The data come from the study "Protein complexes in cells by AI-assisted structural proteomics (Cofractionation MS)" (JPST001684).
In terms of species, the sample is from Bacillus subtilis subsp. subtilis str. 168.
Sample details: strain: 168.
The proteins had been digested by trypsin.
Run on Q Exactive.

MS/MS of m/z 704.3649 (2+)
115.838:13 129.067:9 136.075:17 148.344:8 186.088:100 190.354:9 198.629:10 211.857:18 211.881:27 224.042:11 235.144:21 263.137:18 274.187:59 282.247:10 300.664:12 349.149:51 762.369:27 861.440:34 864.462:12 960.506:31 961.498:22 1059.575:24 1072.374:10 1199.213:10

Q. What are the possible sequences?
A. GQYVVVNASTDVR (confidence 99%)

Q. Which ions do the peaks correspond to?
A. 136.075 = immonium Y, 186.088 = b2, 235.144 = internal YV-CO, 263.137 = internal YV, 274.187 = y2, 349.149 = b3, 762.369 = y7, 861.440 = y8, 960.506 = y9, 1059.575 = y10